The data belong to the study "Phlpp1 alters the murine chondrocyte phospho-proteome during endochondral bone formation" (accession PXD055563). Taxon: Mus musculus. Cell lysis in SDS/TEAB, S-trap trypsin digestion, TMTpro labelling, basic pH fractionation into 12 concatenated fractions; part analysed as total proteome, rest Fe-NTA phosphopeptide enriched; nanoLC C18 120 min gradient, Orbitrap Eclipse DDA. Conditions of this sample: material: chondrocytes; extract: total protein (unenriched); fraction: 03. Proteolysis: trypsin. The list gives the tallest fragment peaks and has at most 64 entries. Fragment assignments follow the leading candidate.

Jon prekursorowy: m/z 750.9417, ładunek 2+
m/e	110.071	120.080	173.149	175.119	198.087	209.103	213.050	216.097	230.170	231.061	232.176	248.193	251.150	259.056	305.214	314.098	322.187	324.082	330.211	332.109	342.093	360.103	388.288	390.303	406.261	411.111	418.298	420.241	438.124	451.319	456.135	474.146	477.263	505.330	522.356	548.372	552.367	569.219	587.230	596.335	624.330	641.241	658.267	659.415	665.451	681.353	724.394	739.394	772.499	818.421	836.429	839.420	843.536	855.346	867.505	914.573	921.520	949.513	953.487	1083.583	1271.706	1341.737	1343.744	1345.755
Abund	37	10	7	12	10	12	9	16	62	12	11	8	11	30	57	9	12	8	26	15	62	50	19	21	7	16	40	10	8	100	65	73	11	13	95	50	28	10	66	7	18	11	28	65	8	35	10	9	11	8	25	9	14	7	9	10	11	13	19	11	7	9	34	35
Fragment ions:
451.319: y1+
552.367: y2+
665.451: y3+
867.505: y5+
1083.583: y7+
418.298: b1+
505.330: b2+
836.429: b5+
949.513: b6+
818.421: b5-H2O+
390.303: a1+
921.520: a6+
305.214: cleaved tag
Likeliest peptide: [+304.2071]-LSEDSLTK[+304.2071] [0.99]
Formula: C53[13C]14H115N11[15N]4O22; Calculated monoisotopic mass: 1499.8692 Da; Matched intensity: 22%; Cleavages seen: 6 of 7; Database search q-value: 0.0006; Source protein: Serine/threonine-protein kinase 3 (Stk3, Q9JI10); Position in protein: 14-21; Precursor neutral mass: 1499.869 Da